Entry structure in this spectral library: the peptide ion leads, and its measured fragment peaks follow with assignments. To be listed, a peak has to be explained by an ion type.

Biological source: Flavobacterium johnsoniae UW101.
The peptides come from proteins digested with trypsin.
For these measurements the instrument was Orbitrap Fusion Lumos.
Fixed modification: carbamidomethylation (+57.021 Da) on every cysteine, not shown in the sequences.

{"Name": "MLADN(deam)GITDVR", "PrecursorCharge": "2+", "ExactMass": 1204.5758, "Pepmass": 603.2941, "x": [171.1117, 175.1188, 217.1365, 245.1315, 274.1870, 490.2609, 660.3650, 775.3943, 890.4191, 961.4561], "rel": [6, 9, 100, 30, 55, 10, 30, 43, 36, 85], "assignment": ["internal-GI", "y1", "a2", "b2", "y2", "y4", "y6", "y7", "y8", "y9"]}
Assignment confidence: 99%

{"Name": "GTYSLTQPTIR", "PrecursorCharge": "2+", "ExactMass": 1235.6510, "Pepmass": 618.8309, "x": [131.0809, 136.0748, 159.0755, 171.1119, 173.1276, 175.1179, 199.1066, 201.1223, 223.1067, 233.0908, 237.1225, 251.1015, 265.1180, 288.1997, 304.1284, 322.1386, 391.1600, 469.2765, 486.3017, 597.3327, 614.3590, 715.4070, 828.4899, 897.5099, 915.5228, 1078.5824], "rel": [6, 75, 8, 14, 8, 20, 5, 5, 5, 6, 4, 9, 3, 3, 16, 5, 14, 8, 58, 5, 22, 100, 42, 6, 63, 13], "assignment": ["a2", "immonium Y", "b2", "internal-PT-CO", "internal-SL-CO", "y1", "internal-PT", "internal-SL", "internal-YS-CO", "internal-YS-H2O", "internal-TY-CO", "internal-YS", "internal-TY", "y2", "b3-H2O", "b3", "b4-H2O", "y4-NH3", "y4", "y5-NH3", "y5", "y6", "y7", "y8-H2O", "y8", "y9"]}
Assignment confidence: 99%